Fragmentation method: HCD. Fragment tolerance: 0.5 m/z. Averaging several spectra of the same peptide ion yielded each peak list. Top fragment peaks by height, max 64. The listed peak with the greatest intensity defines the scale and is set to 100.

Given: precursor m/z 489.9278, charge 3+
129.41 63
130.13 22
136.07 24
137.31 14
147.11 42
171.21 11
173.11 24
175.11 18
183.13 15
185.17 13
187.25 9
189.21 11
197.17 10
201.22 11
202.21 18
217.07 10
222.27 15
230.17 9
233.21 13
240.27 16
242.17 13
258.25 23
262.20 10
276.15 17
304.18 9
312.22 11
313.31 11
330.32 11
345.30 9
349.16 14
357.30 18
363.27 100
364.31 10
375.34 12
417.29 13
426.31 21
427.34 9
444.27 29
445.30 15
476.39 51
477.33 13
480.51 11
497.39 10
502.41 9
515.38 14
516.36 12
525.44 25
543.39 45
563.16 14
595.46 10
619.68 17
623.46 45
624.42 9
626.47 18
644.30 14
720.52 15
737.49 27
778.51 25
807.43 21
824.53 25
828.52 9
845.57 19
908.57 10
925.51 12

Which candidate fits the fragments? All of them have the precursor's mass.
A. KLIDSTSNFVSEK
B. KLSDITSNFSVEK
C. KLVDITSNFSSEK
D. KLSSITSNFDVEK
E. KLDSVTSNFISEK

E, i.e. KLDSVTSNFISEK.

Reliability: confident, 99%
Identified fragments: y1 147.11, y2 276.15, y3 363.27, y4 476.39, y5 623.46, y6 737.49, y7 824.53, y8 925.51, b2 242.17, b3 357.30, b4 444.27, b5 543.39, b8 845.57, y1-NH3 130.13, y2-H2O 258.25, y3-H2O 345.30, b4-H2O 426.31, b6-H2O 626.47, a5 515.38, y3 13C 364.31, y4 13C 477.33, y5 13C 624.42